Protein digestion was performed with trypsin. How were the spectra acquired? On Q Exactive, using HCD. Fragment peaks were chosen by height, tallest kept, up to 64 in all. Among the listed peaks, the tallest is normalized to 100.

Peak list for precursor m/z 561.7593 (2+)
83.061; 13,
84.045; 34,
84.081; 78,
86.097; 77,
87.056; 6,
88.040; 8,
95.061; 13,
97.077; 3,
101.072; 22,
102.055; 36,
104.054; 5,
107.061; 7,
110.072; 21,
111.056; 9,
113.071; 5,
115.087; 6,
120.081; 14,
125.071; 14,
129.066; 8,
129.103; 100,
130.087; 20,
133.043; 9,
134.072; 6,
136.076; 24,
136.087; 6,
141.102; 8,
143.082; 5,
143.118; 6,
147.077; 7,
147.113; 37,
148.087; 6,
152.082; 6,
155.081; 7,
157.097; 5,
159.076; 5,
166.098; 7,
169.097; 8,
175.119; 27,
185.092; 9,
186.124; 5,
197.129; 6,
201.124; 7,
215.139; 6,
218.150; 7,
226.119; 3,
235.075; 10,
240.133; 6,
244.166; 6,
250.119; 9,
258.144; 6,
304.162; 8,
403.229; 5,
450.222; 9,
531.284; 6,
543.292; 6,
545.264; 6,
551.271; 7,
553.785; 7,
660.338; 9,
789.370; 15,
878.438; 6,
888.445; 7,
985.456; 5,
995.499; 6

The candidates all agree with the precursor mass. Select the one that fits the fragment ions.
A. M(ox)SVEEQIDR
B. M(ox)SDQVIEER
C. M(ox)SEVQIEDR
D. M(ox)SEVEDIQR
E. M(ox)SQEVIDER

Chosen: A (M(ox)SVEEQIDR). Matches (b and y ions) = 7 for A, 4 for B, 4 for C, 5 for D and 4 for E.

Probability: 99%
Annotated peaks: 84.045 (immonium E-H2O), 86.097 (immonium L/I), 88.040 (immonium D), 101.072 (immonium Q), 102.055 (immonium E), 104.054 (immonium M), 175.119 (y1), 235.075 (b2), 403.229 (y3), 531.284 (y4), 660.338 (y5), 789.370 (y6), 888.445 (y7)